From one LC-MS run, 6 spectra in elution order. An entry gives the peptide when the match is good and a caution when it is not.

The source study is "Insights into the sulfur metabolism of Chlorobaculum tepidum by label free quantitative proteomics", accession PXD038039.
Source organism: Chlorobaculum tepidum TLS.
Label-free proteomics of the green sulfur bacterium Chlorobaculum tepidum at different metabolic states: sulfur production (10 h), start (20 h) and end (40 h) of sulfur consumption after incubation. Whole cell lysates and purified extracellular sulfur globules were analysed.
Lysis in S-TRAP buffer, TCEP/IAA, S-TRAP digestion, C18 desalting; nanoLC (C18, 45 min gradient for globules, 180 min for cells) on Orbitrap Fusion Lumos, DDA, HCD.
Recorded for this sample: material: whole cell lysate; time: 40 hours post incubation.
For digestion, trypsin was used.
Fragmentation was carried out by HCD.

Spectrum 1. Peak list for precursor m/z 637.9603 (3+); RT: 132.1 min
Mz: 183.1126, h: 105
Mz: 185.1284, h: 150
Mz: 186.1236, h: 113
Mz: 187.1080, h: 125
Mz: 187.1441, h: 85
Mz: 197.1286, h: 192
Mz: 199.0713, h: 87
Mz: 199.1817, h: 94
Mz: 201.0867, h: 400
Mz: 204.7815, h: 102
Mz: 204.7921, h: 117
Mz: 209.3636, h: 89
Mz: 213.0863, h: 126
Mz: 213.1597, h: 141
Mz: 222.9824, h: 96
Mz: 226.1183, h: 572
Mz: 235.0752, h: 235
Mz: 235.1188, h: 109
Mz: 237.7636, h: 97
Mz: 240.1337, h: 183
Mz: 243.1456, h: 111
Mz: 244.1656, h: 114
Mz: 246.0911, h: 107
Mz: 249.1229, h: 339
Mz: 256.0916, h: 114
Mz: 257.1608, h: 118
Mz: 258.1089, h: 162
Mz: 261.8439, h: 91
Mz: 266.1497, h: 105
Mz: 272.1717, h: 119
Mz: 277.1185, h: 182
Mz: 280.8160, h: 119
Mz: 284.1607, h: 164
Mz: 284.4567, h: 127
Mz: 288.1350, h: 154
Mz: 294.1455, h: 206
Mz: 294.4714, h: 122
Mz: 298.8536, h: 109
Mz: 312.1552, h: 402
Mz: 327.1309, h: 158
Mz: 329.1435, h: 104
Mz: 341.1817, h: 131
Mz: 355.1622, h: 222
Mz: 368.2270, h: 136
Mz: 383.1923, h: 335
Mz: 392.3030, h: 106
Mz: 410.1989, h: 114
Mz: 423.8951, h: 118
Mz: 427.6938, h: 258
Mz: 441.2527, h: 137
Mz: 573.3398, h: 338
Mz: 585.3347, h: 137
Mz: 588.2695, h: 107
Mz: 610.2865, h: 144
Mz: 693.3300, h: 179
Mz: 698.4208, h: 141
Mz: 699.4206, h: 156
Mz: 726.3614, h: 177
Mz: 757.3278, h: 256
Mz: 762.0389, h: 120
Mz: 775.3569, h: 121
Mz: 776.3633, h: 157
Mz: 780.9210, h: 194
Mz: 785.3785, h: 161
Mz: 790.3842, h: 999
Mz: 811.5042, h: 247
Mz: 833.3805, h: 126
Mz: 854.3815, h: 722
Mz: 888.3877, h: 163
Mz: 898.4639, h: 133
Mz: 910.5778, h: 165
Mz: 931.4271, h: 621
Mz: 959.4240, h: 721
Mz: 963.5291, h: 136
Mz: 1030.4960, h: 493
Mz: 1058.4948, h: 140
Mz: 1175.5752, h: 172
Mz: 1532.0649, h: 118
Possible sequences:
* TGGFEGIGFAVPSNM(ox)AYR with a sodium ion in place of a proton (+21.982 Da) (unlocalised) (prob. 40%)
What each peak is:
y7-CH4SO 790.3842
y7 854.3815
b10 959.4240
a10 931.4271
a11 1030.4960
y7++ 427.6938
y6 757.3278
y6-CH4SO 693.3300
b9 888.3877
b11 1058.4948
y14++ 775.3569

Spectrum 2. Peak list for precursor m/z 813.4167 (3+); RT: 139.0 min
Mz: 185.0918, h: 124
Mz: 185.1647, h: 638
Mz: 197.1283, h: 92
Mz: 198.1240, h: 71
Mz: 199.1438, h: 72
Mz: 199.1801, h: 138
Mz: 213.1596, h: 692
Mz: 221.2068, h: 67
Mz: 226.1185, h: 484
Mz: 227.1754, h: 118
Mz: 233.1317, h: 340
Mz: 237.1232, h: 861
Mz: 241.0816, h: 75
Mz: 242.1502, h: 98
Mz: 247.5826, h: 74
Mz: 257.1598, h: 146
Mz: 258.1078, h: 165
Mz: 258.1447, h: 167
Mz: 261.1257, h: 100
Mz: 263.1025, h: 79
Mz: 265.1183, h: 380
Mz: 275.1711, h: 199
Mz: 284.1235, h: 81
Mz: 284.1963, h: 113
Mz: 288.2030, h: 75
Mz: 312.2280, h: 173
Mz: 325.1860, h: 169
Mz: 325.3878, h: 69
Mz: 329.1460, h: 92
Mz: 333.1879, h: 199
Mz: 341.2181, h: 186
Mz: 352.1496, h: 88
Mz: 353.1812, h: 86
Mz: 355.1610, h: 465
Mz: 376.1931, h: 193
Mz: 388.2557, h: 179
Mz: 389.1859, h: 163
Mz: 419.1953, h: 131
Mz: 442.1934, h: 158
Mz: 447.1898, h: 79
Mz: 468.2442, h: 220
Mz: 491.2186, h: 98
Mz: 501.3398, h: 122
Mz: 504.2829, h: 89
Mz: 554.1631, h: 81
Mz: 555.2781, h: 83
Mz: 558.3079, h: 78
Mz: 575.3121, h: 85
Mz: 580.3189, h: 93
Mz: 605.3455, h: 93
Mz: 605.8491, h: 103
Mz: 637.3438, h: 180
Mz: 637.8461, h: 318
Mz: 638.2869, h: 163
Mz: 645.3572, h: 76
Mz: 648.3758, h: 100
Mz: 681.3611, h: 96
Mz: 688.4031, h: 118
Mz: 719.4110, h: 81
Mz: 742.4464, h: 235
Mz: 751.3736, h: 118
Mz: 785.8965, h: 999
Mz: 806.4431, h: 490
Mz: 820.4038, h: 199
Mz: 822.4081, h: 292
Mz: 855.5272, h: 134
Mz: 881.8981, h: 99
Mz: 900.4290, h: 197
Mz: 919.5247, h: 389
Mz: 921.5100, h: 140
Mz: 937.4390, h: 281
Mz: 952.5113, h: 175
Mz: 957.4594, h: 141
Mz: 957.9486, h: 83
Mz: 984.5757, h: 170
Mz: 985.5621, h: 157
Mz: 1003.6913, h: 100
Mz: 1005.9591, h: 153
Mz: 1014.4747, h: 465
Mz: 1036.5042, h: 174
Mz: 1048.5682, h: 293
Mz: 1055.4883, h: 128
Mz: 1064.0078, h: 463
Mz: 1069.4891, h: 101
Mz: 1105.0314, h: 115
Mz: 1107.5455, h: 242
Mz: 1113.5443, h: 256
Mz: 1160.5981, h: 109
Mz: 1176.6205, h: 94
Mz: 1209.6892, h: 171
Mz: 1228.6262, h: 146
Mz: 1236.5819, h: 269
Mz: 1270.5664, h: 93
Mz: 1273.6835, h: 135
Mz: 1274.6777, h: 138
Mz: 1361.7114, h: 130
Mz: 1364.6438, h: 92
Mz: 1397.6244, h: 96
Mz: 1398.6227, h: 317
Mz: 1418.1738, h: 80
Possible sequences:
* VLVVNNNN(deam)GERFETYIIEGTR (prob. 90%)
* VLVVNNN(deam)NGERFETYIIEGTR (prob. 5%)
Same sequence; the site is what is uncertain.
Source protein: Aspartate 1-decarboxylase (panD, Q8KFS0)
Location: 44-64
Stretches of unproven order: V1-L2, N7-N8, G9-R11, F12-E13, T14-Y15, I17-E18, G19-R21
What each peak is under the best match:
y13++ 785.8965
b2 213.1596
a2 185.1647
y17++ 1014.4747
y18++ 1064.0078
y19++ 1113.5443
y8-NH3++ 468.2442
y3 333.1879
y15++ 900.4290
y8 952.5113
b10-H2O 1036.5042
b3 312.2280
y17-NH3++ 1005.9591
y10 1228.6262
y16++ 957.4594
y18-NH3++ 1055.4883
y6 688.4031
y19-NH3++ 1105.0314
y5 575.3121

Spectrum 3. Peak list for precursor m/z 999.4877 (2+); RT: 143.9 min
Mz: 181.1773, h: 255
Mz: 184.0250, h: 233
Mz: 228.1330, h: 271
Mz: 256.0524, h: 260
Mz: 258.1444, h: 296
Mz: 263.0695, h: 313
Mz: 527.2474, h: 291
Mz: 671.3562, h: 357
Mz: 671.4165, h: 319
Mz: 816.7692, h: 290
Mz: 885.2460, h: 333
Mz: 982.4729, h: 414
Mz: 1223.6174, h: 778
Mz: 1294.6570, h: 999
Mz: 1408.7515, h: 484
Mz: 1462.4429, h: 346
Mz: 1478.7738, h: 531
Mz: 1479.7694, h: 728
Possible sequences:
* M(ox)DSGIALAGALGYNFNP(ox)VR (prob. 35%)
What each peak is:
y12 1294.6570
y11 1223.6174
y14 isotope 1479.7694
y14 1478.7738
y8 982.4729
b2 263.0695
int. SGI 258.1444
b6-CH4SO 527.2474

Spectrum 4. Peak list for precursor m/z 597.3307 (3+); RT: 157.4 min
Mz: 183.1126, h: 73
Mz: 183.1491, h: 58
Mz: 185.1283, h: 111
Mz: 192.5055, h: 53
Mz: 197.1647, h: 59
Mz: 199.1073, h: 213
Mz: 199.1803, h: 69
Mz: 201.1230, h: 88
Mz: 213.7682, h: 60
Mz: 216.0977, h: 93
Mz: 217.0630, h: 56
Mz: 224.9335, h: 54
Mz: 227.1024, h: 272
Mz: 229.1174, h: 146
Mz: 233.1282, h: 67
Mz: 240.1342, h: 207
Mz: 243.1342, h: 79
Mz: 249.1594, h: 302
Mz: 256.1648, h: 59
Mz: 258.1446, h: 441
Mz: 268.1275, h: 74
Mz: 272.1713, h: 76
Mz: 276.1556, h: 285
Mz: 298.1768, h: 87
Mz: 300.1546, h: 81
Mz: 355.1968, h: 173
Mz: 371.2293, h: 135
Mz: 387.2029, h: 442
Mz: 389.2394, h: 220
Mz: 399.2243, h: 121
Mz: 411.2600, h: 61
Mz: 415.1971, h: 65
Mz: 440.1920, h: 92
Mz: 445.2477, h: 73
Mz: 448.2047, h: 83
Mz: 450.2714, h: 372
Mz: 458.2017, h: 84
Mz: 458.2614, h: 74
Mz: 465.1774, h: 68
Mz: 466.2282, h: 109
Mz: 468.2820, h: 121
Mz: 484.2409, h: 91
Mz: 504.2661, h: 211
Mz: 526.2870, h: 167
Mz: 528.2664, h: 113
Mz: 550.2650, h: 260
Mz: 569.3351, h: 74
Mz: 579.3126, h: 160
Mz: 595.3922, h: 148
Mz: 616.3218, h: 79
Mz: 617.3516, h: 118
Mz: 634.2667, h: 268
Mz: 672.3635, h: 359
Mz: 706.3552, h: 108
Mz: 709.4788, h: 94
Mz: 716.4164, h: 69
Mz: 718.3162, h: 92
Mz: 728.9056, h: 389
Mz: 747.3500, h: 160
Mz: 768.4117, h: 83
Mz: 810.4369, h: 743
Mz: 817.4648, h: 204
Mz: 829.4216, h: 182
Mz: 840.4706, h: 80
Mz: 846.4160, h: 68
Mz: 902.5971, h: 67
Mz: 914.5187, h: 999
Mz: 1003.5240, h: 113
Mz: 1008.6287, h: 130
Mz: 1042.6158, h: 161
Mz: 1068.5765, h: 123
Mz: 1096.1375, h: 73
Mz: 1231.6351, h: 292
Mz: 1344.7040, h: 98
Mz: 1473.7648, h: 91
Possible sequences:
* GIYLD(-h2o)GFKPTVIDLEK (prob. 85%)
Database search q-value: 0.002
Source protein: Alpha oxoglutarate ferredoxin oxidoreductase, beta subunit (CT0162, Q8KG08)
Location: 244-259
Stretches of unproven order: G1-I2, D5-F7, E15-K16
What each peak is:
y8 914.5187
y14++ 810.4369
y2-H2O 258.1446
y13++ 728.9056
y12++ 672.3635
y2 276.1556
y3 389.2394
y4 504.2661
y7 817.4648
int. PTVID 526.2870
y9 1042.6158
y3-H2O 371.2293
y5 617.3516
int. PTV 298.1768
int. LD(-h2o)G 268.1275
y6 716.4164
int. LD(-h2o)GF 415.1971
int. PTVI 411.2600

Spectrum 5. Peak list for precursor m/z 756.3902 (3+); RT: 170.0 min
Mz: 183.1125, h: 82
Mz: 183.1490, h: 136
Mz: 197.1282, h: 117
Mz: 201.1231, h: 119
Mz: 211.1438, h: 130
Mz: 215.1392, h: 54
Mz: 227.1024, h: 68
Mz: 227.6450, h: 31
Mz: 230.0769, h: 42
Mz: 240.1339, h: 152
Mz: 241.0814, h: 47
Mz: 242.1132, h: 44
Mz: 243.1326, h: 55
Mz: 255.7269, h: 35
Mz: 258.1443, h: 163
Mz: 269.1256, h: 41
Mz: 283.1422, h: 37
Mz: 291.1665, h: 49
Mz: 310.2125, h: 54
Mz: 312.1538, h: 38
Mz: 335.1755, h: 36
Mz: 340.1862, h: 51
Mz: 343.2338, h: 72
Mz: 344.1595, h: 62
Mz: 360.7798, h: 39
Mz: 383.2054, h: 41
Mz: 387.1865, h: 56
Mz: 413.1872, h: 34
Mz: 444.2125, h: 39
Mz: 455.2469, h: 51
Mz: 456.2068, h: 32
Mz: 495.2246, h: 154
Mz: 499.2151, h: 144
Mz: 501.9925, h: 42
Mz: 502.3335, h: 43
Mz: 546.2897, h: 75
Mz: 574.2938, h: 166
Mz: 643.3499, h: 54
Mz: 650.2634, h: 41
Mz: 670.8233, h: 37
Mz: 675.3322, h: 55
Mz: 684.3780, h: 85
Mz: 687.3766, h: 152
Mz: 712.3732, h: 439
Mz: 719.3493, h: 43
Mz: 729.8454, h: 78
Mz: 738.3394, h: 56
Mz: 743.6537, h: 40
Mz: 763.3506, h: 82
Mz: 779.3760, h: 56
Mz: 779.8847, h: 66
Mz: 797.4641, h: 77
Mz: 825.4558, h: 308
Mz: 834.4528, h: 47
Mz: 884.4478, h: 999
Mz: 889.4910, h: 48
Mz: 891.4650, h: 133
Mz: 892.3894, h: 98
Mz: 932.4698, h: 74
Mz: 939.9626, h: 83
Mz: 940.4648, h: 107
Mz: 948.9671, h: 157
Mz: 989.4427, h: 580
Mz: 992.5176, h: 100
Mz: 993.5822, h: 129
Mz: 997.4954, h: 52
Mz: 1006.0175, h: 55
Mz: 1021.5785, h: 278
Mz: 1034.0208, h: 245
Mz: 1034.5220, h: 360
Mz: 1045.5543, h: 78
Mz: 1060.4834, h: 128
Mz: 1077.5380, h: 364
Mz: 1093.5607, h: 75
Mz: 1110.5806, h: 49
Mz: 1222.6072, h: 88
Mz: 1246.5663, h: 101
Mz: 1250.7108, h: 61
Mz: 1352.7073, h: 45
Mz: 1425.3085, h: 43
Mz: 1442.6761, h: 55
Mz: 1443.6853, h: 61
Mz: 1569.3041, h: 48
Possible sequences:
* LSGLEPLVVDETTGFINVGER with a sodium ion in place of a proton (+21.982 Da) (unlocalised) (prob. 90%)
Source protein: Methionine synthase (metH, Q8KBD1)
Location: 340-360
What each peak is:
y16++ 884.4478
y20++ 1077.5380
y19++ isotope 1034.5220
y19++ 1034.0208
y5 574.2938
b3 258.1443
y17++ 948.9671
y6 687.3766
b3-H2O 240.1339
y8 891.4650
b2 201.1231
y17-H2O++ isotope 940.4648
y9 992.5176
y11 1222.6072
y17-H2O++ 939.9626
b2-H2O 183.1125
y13++ 729.8454
b10 1045.5543
int. PLVVD(na) 546.2897
y10 1093.5607
y14++ isotope 779.8847
y3-NH3 344.1595
int. SGLE 387.1865
y14++ 779.3760
int. PLVVD(na)E 675.3322
int. PLV 310.2125
int. LEP 340.1862
y7 834.4528

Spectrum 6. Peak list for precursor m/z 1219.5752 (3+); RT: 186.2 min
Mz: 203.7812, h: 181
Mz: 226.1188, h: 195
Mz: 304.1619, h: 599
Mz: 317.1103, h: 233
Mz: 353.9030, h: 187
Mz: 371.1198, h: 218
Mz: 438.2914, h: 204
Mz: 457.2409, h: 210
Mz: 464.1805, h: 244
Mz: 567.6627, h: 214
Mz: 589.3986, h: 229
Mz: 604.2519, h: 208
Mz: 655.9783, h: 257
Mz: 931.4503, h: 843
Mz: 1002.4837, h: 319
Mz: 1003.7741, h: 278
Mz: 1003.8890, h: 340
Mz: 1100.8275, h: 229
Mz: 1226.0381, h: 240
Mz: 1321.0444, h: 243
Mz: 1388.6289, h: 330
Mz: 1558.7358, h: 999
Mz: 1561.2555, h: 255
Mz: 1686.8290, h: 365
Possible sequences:
* FSNDAPSQTMATYVEDVLKGIEEQAPQISSDER with an M+1 precursor (prob. 90%)
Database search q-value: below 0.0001
Source protein: Uncharacterized protein (CT0575, Q8KEV7)
Location: 23-55
Stretches of unproven order: F1-D4, P6-L18, G20-I21, E22-Q24, P26-D31, E32-R33
What each peak is:
y14 1558.7358
y8 931.4503
y2 304.1619
y15 1686.8290
y12 1388.6289
y9 1002.4837
y28++ 1561.2555
b4 464.1805
int. SND 317.1103
int. PQ 226.1188